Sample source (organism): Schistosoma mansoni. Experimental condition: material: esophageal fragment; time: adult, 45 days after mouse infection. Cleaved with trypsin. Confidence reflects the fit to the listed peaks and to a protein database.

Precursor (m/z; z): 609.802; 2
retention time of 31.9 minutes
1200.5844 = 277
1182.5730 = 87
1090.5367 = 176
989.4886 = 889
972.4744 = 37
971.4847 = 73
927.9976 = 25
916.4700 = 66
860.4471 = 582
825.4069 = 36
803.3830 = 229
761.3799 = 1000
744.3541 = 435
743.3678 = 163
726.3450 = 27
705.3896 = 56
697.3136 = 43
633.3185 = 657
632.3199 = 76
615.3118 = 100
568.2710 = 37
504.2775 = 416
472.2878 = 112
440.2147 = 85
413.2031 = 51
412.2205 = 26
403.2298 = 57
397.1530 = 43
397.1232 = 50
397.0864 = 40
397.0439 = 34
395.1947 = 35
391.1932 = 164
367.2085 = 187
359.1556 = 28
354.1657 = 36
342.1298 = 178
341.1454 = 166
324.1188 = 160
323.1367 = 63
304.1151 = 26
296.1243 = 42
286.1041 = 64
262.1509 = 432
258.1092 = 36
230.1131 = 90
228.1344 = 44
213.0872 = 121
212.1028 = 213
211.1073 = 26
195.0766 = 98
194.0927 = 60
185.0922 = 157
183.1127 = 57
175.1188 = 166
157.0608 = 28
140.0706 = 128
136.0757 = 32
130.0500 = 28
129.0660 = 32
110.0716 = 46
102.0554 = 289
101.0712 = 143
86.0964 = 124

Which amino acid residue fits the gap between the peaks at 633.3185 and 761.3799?
The gap amounts to 128.0614; the matching residue is glutamine (Q) at residue mass 128.0586.

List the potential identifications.
QTEVQELESR (0.99)

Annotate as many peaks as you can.
175.1188 y1, 262.1509 y2, 391.1932 y3, 504.2775 y4, 633.3185 y5, 761.3799 y6, 860.4471 y7, 989.4886 y8, 1090.5367 y9, 230.1131 b2, 359.1556 b3, 615.3118 y5-H2O, 743.3678 y6-H2O, 744.3541 y6-NH3, 971.4847 y8-H2O, 212.1028 b2-H2O, 213.0872 b2-NH3, 341.1454 b3-H2O, 342.1298 b3-NH3, 440.2147 b4-H2O, 568.2710 b5-H2O, 697.3136 b6-H2O, 101.0712 a1, 228.1344 VQ internal, 258.1092 QE internal, 86.0964 imm(L/I), 102.0554 imm(E)
Further peaks fit a co-eluting peptide: SSELGNC(+57.02)PSLR, 2+, precursor 610.29. Ions: 304.1151 b3, 472.2878 y4, 632.3199 y5, 803.3830 y7, 916.4700 y8